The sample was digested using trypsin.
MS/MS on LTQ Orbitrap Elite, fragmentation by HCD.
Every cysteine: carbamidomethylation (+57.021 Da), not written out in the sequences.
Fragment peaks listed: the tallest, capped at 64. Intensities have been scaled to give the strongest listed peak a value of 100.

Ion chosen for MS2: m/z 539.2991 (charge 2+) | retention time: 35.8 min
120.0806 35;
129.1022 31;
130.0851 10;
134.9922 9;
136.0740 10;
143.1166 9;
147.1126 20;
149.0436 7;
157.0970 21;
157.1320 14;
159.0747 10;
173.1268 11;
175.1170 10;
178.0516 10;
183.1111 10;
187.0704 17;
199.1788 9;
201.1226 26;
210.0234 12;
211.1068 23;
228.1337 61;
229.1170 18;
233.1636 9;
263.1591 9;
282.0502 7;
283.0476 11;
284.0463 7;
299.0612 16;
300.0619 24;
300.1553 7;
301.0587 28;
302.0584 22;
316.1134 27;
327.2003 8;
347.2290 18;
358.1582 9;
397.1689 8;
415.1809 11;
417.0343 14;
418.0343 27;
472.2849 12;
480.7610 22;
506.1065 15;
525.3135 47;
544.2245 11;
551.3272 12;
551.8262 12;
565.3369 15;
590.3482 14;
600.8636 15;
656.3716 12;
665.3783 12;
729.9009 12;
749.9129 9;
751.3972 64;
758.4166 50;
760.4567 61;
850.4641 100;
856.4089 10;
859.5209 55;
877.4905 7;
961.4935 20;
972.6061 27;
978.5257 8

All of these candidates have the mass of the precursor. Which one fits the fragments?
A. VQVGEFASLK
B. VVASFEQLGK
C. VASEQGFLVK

VQVGEFASLK, listed as A. Matching the b and y ions to the spectrum gives 8 for A, 2 for B and 2 for C.

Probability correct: 0.99
Identified fragments: 120.0806 imm F | 129.1022 y1-H2O | 130.0851 y1-NH3 | 147.1126 y1 | 211.1068 b2-NH3 | 228.1337 b2 | 327.2003 b3 | 347.2290 y3 | 480.7610 y9-H2O++ | 565.3369 y5 | 751.3972 y7 | 850.4641 y8 | 961.4935 y9-NH3 | 978.5257 y9